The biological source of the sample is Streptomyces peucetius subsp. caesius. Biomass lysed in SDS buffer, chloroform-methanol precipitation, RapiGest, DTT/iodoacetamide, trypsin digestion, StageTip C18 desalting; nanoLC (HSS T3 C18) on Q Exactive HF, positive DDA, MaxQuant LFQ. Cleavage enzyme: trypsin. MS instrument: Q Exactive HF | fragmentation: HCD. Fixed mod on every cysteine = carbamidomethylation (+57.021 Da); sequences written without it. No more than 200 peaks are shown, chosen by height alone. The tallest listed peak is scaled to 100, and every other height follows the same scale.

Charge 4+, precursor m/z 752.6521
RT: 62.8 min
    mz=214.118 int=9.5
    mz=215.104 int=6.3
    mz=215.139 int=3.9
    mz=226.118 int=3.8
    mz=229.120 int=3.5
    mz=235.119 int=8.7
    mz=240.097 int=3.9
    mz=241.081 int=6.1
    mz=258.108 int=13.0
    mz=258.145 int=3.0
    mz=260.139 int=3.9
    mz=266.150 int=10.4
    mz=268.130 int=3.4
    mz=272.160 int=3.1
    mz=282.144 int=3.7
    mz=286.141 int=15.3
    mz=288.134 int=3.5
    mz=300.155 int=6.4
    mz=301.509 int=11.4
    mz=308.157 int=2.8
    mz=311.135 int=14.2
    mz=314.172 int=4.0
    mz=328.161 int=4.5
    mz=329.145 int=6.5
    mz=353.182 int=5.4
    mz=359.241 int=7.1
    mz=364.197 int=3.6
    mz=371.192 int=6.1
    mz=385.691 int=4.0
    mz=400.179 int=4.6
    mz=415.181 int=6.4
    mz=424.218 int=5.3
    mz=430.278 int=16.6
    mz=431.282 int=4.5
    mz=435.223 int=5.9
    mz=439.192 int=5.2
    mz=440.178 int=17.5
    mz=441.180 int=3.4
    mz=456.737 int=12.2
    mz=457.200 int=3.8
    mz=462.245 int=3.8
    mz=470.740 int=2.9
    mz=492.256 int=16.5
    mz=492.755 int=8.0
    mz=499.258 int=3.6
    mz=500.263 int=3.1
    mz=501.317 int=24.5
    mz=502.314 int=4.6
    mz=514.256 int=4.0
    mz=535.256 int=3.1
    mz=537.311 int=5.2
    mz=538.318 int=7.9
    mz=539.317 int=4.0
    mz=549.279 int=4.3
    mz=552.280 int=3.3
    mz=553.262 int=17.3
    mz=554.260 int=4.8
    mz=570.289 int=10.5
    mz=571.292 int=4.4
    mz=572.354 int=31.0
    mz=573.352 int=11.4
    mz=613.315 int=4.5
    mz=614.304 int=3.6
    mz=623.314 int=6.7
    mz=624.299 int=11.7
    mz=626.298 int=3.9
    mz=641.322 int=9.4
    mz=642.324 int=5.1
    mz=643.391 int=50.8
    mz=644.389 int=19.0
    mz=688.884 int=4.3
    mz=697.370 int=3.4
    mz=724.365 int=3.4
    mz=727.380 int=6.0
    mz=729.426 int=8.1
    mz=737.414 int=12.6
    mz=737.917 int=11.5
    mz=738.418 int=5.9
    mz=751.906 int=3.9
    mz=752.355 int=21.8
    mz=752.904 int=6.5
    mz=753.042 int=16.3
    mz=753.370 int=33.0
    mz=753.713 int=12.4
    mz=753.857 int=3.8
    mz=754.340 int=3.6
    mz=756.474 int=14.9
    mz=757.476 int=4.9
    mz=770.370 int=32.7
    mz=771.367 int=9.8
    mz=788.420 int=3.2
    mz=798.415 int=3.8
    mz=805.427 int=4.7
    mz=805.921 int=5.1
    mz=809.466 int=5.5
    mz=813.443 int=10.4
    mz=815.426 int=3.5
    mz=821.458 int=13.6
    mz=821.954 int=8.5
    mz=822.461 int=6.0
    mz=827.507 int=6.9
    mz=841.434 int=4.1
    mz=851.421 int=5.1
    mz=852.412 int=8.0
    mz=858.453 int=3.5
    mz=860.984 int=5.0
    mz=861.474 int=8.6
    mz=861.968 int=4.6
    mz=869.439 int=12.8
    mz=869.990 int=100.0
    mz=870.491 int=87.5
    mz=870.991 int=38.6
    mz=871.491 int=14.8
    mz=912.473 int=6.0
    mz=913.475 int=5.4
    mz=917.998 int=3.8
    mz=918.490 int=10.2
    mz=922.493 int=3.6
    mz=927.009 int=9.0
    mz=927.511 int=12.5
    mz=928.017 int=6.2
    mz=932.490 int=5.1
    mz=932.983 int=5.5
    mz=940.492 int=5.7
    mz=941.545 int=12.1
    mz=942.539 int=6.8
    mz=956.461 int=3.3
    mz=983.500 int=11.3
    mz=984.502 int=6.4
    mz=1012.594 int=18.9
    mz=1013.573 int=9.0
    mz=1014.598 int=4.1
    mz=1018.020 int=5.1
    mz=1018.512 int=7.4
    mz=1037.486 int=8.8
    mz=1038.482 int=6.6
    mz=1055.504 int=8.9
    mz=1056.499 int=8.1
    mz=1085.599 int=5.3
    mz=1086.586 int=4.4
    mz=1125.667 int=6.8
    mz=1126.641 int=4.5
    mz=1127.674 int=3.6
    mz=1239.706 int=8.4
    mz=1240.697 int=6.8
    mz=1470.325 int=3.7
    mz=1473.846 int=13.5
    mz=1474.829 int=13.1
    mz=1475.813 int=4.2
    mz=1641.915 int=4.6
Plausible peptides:
1. QAQELAEVADVNPPAPHNIANALAAAALAR picked at isotope +1 [more likely than not]
2. QAQELAEVADVDPPAPHNIANALAAAALAR [less likely]
The fragments do not clearly separate these candidates.
Neutral mass: 3006.579 Da (M+1 peak)
Peak labels under the best match: 359.241 is y(3)+ | 430.278 is y(4)+ | 501.317 is y(5)+ | 572.354 is y(6)+ | 643.391 is y(7)+ | 756.474 is y(8)+ | 827.507 is y(9)+ | 941.545 is y(10)+ | 1012.594 is y(11)+ | 1125.667 is y(12)+ | 1239.706 is y(13)+ | 688.884 is y(14)++ | 1473.846 is y(15)+ | 737.414 is y(15)++ | 1641.915 is y(17)+ | 821.458 is y(17)++ | 869.990 is y(18)++ | 927.009 is y(19)++ | 328.161 is b(3)+ | 457.200 is b(4)+ | 570.289 is b(5)+ | 641.322 is b(6)+ | 770.370 is b(7)+ | 869.439 is b(8)+ | 940.492 is b(9)+ | 1055.504 is b(10)+ | 861.474 is y(18)-NH3++ | 918.490 is y(19)-NH3++ | 311.135 is b(3)-NH3+ | 439.192 is b(4)-H2O+ | 440.178 is b(4)-NH3+ | 552.280 is b(5)-H2O+ | 553.262 is b(5)-NH3+ | 623.314 is b(6)-H2O+ | 624.299 is b(6)-NH3+ | 851.421 is b(8)-H2O+ | 852.412 is b(8)-NH3+ | 1037.486 is b(10)-H2O+ | 912.473 is a(9)+ | 214.118 is VN internal | 215.104 is DV internal | 229.120 is EV internal | 235.119 is PH internal | 240.097 is QE-H2O internal | 258.108 is QE internal | 266.150 is PPA internal | 282.144 is AEV-H2O internal | 286.141 is VAD internal | 300.155 is AEV internal | 314.172 is ELA internal | 329.145 is AQE internal | 353.182 is QEL-H2O internal | 371.192 is QEL internal | 415.181 is EVAD internal | 462.245 is PHNI internal | 500.263 is PPAPH internal | 614.304 is PPAPHN internal | 431.282 is y(4)+ isotope | 441.180 is b(4)-NH3+ isotope | 571.292 is b(5)+ isotope | 573.352 is y(6)+ isotope | 642.324 is b(6)+ isotope | 644.389 is y(7)+ isotope | 737.917 is y(15)++ isotope | 738.418 is y(15)++ 2nd isotope | 757.476 is y(8)+ isotope | 771.367 is b(7)+ isotope | 821.954 is y(17)++ isotope | 822.461 is y(17)++ 2nd isotope | 861.968 is y(18)-NH3++ isotope | 870.491 is y(18)++ isotope | 870.991 is y(18)++ 2nd isotope | 871.491 is y(18)++ 3rd isotope | 913.475 is a(9)+ isotope | 927.511 is y(19)++ isotope | 928.017 is y(19)++ 2nd isotope | 1038.482 is b(10)-H2O+ isotope | 1056.499 is b(10)+ isotope